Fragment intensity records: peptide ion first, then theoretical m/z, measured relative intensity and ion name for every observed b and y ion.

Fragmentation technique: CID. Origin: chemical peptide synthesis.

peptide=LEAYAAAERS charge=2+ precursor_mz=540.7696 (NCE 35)
975.489 / 7 (b9) | 967.448 / 27 (y9) | 838.405 / 767 (y8) | 819.388 / 54 (b8) | 767.368 / 254 (y7)
690.346 / 87 (b7) | 619.309 / 173 (b6) | 604.305 / 491 (y6) | 548.271 / 100 (b5) | 533.268 / 209 (y5)
488.248 / 999 (b9 2+) | 484.228 / 17 (y9 2+) | 477.234 / 132 (b4) | 462.231 / 274 (y4) | 419.706 / 27 (y8 2+)
391.194 / 150 (y3) | 384.188 / 5 (y7 2+) | 314.171 / 168 (b3) | 267.138 / 1 (y5 2+) | 262.151 / 55 (y2)
243.134 / 310 (b2)

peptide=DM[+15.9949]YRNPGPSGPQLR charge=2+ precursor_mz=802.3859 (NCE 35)
1488.738 / 1 (y13) | 1429.653 / 78 (b13) | 1341.702 / 2 (y12) | 1316.569 / 21 (b12) | 1188.510 / 2 (b11)
1178.639 / 3 (y11) | 1091.458 / 51 (b10) | 1034.436 / 39 (b9) | 1022.538 / 376 (y10) | 947.404 / 7 (b8)
908.495 / 999 (y9) | 850.351 / 52 (b7) | 811.442 / 85 (y8) | 793.330 / 92 (b6) | 754.421 / 158 (y7)
715.330 / 39 (b13 2+) | 696.277 / 245 (b5) | 671.355 / 191 (y12 2+) | 658.788 / 13 (b12 2+) | 657.368 / 20 (y6)
594.759 / 17 (b11 2+) | 582.234 / 121 (b4) | 570.336 / 117 (y5) | 546.232 / 9 (b10 2+) | 517.722 / 40 (b9 2+)
513.314 / 62 (y4) | 511.773 / 29 (y10 2+) | 474.206 / 5 (b8 2+) | 454.751 / 29 (y9 2+) | 426.133 / 12 (b3)
425.679 / 3 (b7 2+) | 416.262 / 5 (y3) | 406.225 / 5 (y8 2+) | 288.203 / 17 (y2) | 263.070 / 9 (b2)

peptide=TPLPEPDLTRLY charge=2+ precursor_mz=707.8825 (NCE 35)
1313.710 / 2 (y11) | 1233.684 / 4 (b11) | 1216.657 / 71 (y10) | 1120.600 / 13 (b10) | 1103.573 / 999 (y9)
1006.520 / 74 (y8) | 964.499 / 7 (b9) | 877.478 / 599 (y7) | 863.451 / 10 (b8) | 780.425 / 21 (y6)
750.367 / 51 (b7) | 665.398 / 140 (y5) | 657.359 / 61 (y11 2+) | 635.340 / 5 (b6) | 617.346 / 90 (b11 2+)
608.832 / 761 (y10 2+) | 560.803 / 55 (b10 2+) | 552.314 / 416 (y4) | 552.290 / 416 (y9 2+) | 538.287 / 105 (b5)
503.764 / 4 (y8 2+) | 451.266 / 33 (y3) | 439.243 / 97 (y7 2+) | 409.245 / 16 (b4) | 312.192 / 253 (b3)
295.165 / 20 (y2) | 199.108 / 10 (b2)

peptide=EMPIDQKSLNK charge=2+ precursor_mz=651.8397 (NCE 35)
1173.630 / 1 (y10) | 1156.567 / 17 (b10) | 1042.589 / 153 (y9) | 1042.524 / 153 (b9) | 945.536 / 18 (y8)
929.440 / 4 (b8) | 842.408 / 6 (b7) | 832.452 / 100 (y7) | 717.425 / 123 (y6) | 714.313 / 5 (b6)
589.367 / 25 (y5) | 587.318 / 108 (y10 2+) | 586.254 / 15 (b5) | 578.787 / 5 (b10 2+) | 521.798 / 999 (y9 2+)
521.766 / 999 (b9 2+) | 473.272 / 4 (y8 2+) | 471.227 / 4 (b4) | 465.223 / 1 (b8 2+) | 461.272 / 48 (y4)
416.730 / 7 (y7 2+) | 374.240 / 8 (y3) | 359.216 / 4 (y6 2+) | 358.143 / 3 (b3) | 295.187 / 1 (y5 2+)
261.156 / 28 (y2) | 261.090 / 28 (b2)

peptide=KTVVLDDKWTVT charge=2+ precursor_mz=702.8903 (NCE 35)
1285.715 / 242 (b11) | 1276.678 / 147 (y11) | 1186.647 / 110 (b10) | 1175.631 / 121 (y10) | 1085.599 / 167 (b9)
1076.562 / 132 (y9) | 977.494 / 238 (y8) | 899.520 / 139 (b8) | 864.410 / 204 (y7) | 771.425 / 198 (b7)
749.383 / 192 (y6) | 656.398 / 271 (b6) | 643.361 / 999 (b11 2+) | 634.356 / 775 (y5) | 593.827 / 300 (b10 2+)
588.319 / 65 (y10 2+) | 543.303 / 99 (b9 2+) | 541.371 / 330 (b5) | 506.261 / 52 (y4) | 489.251 / 19 (y8 2+)
450.263 / 8 (b8 2+) | 428.287 / 181 (b4) | 386.216 / 11 (b7 2+) | 375.195 / 15 (y6 2+) | 329.218 / 62 (b3)
320.182 / 23 (y3) | 230.150 / 36 (b2) | 219.134 / 22 (y2)